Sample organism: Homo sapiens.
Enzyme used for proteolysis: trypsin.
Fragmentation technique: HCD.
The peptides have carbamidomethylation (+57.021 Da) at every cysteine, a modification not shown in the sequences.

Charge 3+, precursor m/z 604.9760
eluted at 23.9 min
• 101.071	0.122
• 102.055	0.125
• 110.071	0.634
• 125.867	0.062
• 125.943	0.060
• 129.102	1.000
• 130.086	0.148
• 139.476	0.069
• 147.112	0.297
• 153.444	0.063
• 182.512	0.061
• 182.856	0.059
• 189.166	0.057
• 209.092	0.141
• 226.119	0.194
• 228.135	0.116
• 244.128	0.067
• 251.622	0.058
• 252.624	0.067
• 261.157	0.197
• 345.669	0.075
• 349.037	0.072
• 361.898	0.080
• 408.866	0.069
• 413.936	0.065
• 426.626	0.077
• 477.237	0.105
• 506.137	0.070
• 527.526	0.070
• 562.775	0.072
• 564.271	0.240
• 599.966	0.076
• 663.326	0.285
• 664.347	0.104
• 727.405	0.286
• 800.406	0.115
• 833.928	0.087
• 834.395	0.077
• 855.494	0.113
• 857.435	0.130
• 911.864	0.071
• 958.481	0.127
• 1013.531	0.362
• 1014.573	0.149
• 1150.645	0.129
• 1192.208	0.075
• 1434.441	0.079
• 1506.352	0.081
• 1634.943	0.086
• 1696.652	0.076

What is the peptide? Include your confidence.
1. NLRTLEQTGHVSSENK	0.99

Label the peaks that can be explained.
129.102 -> y1-H2O; 110.071 -> imm H; 1013.531 -> b9; 147.112 -> y1; 727.405 -> b6; 663.326 -> y6; 564.271 -> y5; 261.157 -> y2; 130.086 -> y1-NH3; 102.055 -> imm E; 101.071 -> imm Q; 228.135 -> b2; 477.237 -> y4; 244.128 -> y2-NH3

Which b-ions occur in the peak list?
b2, b6 and b9.